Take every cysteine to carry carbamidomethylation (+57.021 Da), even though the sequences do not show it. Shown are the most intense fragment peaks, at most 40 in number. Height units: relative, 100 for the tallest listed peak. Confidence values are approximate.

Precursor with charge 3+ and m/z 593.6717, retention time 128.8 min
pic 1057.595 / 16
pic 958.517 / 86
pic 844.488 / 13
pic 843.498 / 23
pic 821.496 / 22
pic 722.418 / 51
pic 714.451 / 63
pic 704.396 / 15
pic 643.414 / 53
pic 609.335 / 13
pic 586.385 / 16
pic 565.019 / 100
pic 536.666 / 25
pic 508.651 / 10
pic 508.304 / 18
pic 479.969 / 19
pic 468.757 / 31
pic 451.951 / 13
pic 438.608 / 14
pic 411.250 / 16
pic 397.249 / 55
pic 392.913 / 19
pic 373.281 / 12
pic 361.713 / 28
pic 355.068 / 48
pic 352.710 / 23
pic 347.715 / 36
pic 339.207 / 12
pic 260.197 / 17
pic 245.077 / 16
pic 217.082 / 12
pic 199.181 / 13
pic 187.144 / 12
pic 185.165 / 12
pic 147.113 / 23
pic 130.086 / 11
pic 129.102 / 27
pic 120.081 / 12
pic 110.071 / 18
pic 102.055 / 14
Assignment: HKLETLVDEAGNVLIK
Probability correct: 0.99
Modified residues: none | Molecular formula: C79H135N21O25 | Monoisotopic mass: 1777.9938 Da | Precursor error: -0.3 ppm | Matched intensity: 58% | Bond coverage: 10 of 15 | Measured neutral mass: 1777.993 Da | Order taken from the database: H1-T5, N12-V13
Fragment annotation:
ion	m/z
imm. E	102.055
imm. H	110.071
y1-18	129.102
y1-17	130.086
y1	147.113
y3^2	187.144
DE-28 internal	217.082
DE internal	245.077
y2	260.197
b6-18^2	352.710
b6^2	361.713
y3	373.281
b7^2	411.250
b8^2	468.757
y5	586.385
b5	609.335
y6	643.414
y7	714.451
b6	722.418
b7	821.496
y8	843.498
y9	958.517
y10	1057.595

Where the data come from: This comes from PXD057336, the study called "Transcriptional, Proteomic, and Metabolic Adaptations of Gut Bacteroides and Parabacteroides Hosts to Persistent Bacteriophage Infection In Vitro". Digestion was done with trypsin. Spectra were recorded on Orbitrap Exploris 480 using HCD fragmentation.